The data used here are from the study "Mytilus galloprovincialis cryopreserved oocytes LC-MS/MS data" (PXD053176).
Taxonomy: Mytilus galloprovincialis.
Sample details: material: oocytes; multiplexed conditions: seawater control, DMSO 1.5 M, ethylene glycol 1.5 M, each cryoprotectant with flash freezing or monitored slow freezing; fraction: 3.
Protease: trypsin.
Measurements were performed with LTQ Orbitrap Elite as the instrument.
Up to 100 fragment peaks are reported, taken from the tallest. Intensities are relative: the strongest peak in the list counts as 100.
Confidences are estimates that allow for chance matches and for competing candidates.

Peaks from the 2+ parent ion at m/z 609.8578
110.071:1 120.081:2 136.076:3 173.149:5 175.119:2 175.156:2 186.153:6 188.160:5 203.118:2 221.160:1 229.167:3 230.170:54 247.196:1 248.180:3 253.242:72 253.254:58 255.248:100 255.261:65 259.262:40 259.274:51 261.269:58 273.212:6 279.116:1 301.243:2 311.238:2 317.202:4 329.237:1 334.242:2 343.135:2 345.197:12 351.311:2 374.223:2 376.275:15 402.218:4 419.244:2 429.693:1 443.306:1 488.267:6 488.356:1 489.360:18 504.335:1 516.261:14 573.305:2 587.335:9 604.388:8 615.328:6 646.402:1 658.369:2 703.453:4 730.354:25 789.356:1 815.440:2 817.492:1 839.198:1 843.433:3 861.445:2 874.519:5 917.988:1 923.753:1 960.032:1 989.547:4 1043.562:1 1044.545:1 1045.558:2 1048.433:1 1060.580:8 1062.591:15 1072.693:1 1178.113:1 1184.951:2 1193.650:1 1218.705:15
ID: [+229.1629]-DGNVDLK[+229.1629] (high)
PTMs: a TMT 6/10/11-plex tag on the N-terminus and a TMT 6/10/11-plex tag on K7
Chemical formula: C47[13C]8H93N11[15N]2O17
Precursor error: -0.9 ppm
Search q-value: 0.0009
Precursor neutral mass: 1217.701 Da
Order taken from the database: none
Peaks accounted for: 376.275 y(1), 489.360 y(2), 604.388 y(3), 703.453 y(4), 817.492 y(5), 874.519 y(6), 345.197 b(1), 402.218 b(2), 516.261 b(3), 615.328 b(4), 730.354 b(5), 843.433 b(6), 317.202 a(1), 374.223 a(2), 488.267 a(3), 587.335 a(4), 815.440 a(6), 1218.705 precursor, 230.170 whole tag